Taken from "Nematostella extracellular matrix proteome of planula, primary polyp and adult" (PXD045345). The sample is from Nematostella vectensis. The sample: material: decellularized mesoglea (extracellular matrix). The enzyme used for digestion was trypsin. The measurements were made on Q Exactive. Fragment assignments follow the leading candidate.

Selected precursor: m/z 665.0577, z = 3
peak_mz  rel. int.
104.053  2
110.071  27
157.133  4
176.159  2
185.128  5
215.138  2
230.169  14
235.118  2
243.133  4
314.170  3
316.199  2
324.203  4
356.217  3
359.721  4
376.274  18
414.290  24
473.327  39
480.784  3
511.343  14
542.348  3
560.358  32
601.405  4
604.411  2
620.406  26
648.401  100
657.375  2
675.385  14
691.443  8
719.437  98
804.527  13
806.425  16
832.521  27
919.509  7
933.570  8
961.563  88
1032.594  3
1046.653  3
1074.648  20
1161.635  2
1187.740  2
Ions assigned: 104.053 immonium M; 110.071 immonium H; 157.133 internal AI-CO; 185.128 internal AI; 215.138 internal IE-CO; 230.169 whole tag; 235.118 internal PH; 243.133 internal IE; 314.170 internal AIE; 356.217 internal IEL; 376.274 y1; 414.290 b2; 473.327 y2; 511.343 b3; 542.348 y3-H2O; 560.358 y3; 620.406 a4; 648.401 b4; 657.375 y4-H2O; 675.385 y4; 691.443 a5; 719.437 b5; 804.527 a6; 806.425 y5; 832.521 b6; 919.509 y6; 933.570 a7; 961.563 b7; 1032.594 y7; 1046.653 a8; 1074.648 b8; 1161.635 y8; 1187.740 b9
What it could be:
1. [+229.1629]-ALPHAIELLMDSPK[+229.1629] (very high, 99%)
Modified residues: a TMT 6/10/11-plex tag on the N-terminus and a TMT 6/10/11-plex tag on K14
Elemental formula: C85[13C]8H155N19[15N]2O24S
Theoretical neutral mass: 1992.1484 Da
Matched intensity: 97%
Protein match: Gephyrin (NEMVEDRAFT_v1g171664, A7SKS5)
Location: 153-166
Species: Nematostella vectensis